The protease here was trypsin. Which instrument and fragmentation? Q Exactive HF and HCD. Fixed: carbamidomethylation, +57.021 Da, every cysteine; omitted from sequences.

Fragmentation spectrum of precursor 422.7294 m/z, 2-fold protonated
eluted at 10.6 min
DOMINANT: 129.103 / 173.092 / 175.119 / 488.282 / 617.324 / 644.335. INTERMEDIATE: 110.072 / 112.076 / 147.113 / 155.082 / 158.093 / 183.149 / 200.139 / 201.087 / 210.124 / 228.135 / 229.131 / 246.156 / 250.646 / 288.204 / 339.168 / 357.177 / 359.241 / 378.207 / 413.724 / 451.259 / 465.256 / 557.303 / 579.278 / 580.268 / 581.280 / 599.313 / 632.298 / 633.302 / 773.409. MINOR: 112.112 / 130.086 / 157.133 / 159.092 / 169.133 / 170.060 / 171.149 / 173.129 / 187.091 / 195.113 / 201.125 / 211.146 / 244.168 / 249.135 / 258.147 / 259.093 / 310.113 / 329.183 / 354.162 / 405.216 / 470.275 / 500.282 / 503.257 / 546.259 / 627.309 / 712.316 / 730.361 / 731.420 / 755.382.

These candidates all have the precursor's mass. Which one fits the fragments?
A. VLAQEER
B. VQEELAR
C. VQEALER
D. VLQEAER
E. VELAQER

Answer: B
Ion types: b and y; matched: 2 for A, 7 for B, 5 for C, 2 for D and 2 for E.

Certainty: 95%
Fragment annotation: 175.119 = y1; 246.156 = y2; 359.241 = y3; 488.282 = y4; 617.324 = y5; 228.135 = b2; 357.177 = b3; 158.093 = y1-NH3; 229.131 = y2-NH3; 470.275 = y4-H2O; 210.124 = b2-H2O; 339.168 = b3-H2O; 200.139 = a2; 329.183 = a3; 413.724 = precursor-H2O++; 259.093 = internal EE